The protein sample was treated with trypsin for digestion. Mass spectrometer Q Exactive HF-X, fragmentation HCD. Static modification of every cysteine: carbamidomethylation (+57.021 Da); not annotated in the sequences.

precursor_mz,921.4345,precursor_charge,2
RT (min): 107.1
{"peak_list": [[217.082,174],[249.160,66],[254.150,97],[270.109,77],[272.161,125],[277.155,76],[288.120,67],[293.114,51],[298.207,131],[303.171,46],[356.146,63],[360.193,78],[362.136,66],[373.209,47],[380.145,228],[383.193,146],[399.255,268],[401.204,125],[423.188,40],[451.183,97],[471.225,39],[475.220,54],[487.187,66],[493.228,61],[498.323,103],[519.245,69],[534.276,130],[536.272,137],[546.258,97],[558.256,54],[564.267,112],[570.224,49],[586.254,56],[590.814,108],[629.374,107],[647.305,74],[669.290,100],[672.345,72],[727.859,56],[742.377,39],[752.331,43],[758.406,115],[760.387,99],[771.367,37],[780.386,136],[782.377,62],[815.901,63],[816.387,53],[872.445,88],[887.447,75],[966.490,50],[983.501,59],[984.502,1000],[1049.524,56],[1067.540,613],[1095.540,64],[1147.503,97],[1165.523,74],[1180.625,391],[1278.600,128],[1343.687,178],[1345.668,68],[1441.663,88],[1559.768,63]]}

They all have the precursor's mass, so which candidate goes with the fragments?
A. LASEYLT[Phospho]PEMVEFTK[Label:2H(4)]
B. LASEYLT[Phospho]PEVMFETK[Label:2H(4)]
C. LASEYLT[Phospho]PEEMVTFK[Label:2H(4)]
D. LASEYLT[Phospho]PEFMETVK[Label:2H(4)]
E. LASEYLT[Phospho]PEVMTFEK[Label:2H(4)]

It's C: LASEYLT[Phospho]PEEMVTFK[Label:2H(4)].

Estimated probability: 99%
Annotation: y8 (984.502), y9-98 (1067.540), y10-98 (1180.625), y3 (399.255), int SEY (380.145), y11-98 (1343.687), int SE (217.082), b4-18 (383.193), a5 (536.272), y13-98^2+ (780.386), y2 (298.207), y9-98^2+ (534.276), y10 (1278.600), b4 (401.204), b3 (272.161), y6 (758.406), b5 (564.267), y10-98^2+ (590.814), y4 (498.323), b7-98 (760.387), y9-18 (1147.503), b3-18 (254.150), b5-18 (546.258), int ASEY (451.183), y11 (1441.663), precursor-98^2+ (872.445), int ASE-18 (270.109), int YL (277.155), y7 (887.447), y9 (1165.523), y11-98^2+ (672.345), int ASE (288.120), int PEEM (487.187), int YL-28 (249.160), int SEY-18 (362.136), y14-98^2+ (815.901), y13-98 (1559.768), int PEE (356.146), int SEYL (493.228), int PEEMV (586.254), int EY (293.114), y8-18 (966.490), a4 (373.209)